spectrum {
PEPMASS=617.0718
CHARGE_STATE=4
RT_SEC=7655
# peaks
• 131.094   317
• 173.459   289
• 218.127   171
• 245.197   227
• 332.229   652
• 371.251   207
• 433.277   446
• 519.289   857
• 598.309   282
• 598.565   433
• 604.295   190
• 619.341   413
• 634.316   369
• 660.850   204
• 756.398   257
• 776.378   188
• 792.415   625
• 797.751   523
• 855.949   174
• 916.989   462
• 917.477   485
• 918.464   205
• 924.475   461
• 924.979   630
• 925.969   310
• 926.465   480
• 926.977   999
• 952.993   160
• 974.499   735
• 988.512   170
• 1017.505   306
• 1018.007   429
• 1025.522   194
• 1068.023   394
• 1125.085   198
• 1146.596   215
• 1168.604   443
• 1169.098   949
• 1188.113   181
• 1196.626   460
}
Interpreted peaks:
792.415,y8
131.094,z1 +K
218.127,z2 +S
519.289,z5 +LST
634.316,z6 +D
660.850,z13(2+)
855.949,z16(2+) +LYN
924.475,z17(2+) +H
952.993,z18(2+) +G
1017.505,z19(2+) +E
1068.023,z20(2+) +T
245.197,c2 +KV
332.229,c3 +S
433.277,c4 +T
619.341,c6 +EG
756.398,c7 +H
1146.596,c10 +LYN
916.989,c17(2+)
974.499,c18(2+) +D
1125.085,c21(2+) +LST
1168.604,c22(2+) +S
924.979,z17(2+)+i
1018.007,z19(2+)+i
1169.098,c22(2+)+i
Leading candidate: KVSTEGHLYNGFNIIAADLSTSK
Confidence: almost certain
Also possible: none close
Formula: C109H173N29O36
Theoretical neutral mass: 2464.2598 Da
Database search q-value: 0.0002
Measured neutral mass: 2464.258 Da
Residues the ladder does not order: K1-V2, L8-N10, G11-A17, L19-T21

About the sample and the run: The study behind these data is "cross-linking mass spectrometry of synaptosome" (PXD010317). Derived from Mus musculus. Cross-linking mass spectrometry with the MS-cleavable cross-linker DSSO was used to map protein-protein interactions and complex architecture in synaptosome and microsome fractions from mouse hippocampus and cerebellum. Each preparation was fractionated by strong cation exchange and the later, higher-charged fractions were analysed by LC-MS. The sample: run type: fraction series; strain: C57BL/6; material: hippocampus; extract: synaptosome fraction; treatment: DSSO cross-linking; fraction: SCX fraction 19. The sample was digested using trypsin. MS instrument: LTQ Orbitrap Elite | fragmentation: ETD.